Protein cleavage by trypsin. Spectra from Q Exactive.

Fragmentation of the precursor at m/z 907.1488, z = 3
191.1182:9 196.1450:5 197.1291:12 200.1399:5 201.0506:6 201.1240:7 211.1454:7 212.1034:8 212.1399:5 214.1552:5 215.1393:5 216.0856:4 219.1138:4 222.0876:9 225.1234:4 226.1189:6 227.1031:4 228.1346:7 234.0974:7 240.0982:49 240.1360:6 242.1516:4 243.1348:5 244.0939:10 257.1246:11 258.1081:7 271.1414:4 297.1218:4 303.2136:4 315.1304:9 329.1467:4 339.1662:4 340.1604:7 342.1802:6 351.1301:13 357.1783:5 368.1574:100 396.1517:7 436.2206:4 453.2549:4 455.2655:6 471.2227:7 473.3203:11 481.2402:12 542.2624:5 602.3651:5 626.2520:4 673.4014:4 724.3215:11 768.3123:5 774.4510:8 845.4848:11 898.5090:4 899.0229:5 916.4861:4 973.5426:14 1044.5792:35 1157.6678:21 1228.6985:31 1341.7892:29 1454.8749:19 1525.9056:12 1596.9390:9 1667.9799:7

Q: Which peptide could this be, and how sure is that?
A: [Gln->pyro-Glu]-QQQINEAEGAAAAILAIAQATAEGLRK
P(correct): 0.90
Lower-ranked matches: nothing close

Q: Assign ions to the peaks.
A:
y2 +RK	303.21
y4 +GL	473.32
y5 +E	602.37
y6 +A	673.40
y7 +T	774.45
y8 +A	845.48
y9 +Q	973.54
y10 +A	1044.58
y11 +I	1157.67
y12 +A	1228.70
y13 +L	1341.79
y14 +I	1454.87
y15 +A	1525.91
y16 +A	1596.94
y17 +A	1667.98
b2 +[Gln->pyro-Glu]-QQ	240.10
b3 +Q	368.16
b4 +I	481.24
b6 +NE	724.32
y3-NH3^2+	200.14
b2-H2O	222.09
b3-NH3	351.13
a2	212.10
a3	340.16
internal-QI-CO	214.16
internal-IN	228.13
internal-QI	242.15
internal-NE	244.09
internal-QQ	257.12
internal-AEG	258.11
internal-AQA	271.14
internal-NEA-H2O	297.12
internal-NEA	315.13
internal-AEGA	329.15
internal-INE-H2O	339.17
internal-INE	357.18

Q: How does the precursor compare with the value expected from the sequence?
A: m/z (calc) = 907.1506; error = -2.0 ppm.